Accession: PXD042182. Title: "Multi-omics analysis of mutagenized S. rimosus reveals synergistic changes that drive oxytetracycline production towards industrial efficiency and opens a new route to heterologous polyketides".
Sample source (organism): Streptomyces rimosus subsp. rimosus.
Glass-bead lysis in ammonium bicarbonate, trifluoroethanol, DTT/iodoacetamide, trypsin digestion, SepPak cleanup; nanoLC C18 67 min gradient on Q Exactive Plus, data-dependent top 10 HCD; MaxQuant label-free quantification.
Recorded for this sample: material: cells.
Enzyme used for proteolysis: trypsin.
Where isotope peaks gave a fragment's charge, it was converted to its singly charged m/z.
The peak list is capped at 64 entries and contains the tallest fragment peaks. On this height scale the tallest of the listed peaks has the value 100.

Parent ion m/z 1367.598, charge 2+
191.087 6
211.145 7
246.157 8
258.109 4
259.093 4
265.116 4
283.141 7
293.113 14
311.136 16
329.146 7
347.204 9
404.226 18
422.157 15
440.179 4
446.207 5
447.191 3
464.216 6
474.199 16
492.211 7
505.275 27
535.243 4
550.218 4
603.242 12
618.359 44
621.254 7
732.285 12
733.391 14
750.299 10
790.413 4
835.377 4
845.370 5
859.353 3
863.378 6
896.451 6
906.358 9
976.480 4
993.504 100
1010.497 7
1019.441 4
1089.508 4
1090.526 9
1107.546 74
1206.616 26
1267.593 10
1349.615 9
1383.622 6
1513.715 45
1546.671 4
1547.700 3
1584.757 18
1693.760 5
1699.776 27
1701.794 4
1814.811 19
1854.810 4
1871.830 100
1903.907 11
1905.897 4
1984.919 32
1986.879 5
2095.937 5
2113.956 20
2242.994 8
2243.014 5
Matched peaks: 246.157 -> y2 | 258.109 -> b3 | 259.093 -> internal EE | 293.113 -> internal YE | 311.136 -> b4-H2O | 329.146 -> b4 | 347.204 -> y3 | 404.226 -> y4 | 422.157 -> internal YEE | 464.216 -> a5 | 474.199 -> b5-H2O | 492.211 -> b5 | 505.275 -> y5 | 535.243 -> internal YEEL | 603.242 -> b6-H2O | 618.359 -> y6 | 621.254 -> b6 | 732.285 -> b7-H2O | 733.391 -> y7 | 750.299 -> b7 | 845.370 -> b8-H2O | 863.378 -> b8 | 896.451 -> y8 | 976.480 -> y9-NH3 | 993.504 -> y9 | 1090.526 -> y10-NH3 | 1107.546 -> y10 | 1206.616 -> y11 | 1349.615 -> y12-NH3 | 1513.715 -> y13 | 1584.757 -> y14 | 1699.776 -> y15 | 1814.811 -> y16 | 1854.810 -> y17-NH3 | 1871.830 -> y17 | 1984.919 -> y18 | 2095.937 -> y19-H2O | 2113.956 -> y19 | 2242.994 -> y20
Assignment: EAGAYEELGDDAFC[+57.0215]VNPYDITGTAR (very high, 99%)
Cleavages seen: 20 of 24; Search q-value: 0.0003; Protein match: Trehalose-phosphate synthase (otsA, A0ABY3Z2D3); Species: Streptomyces rimosus; Order not fixed by the main ion series: E1-G3, F13-C14, A24-R25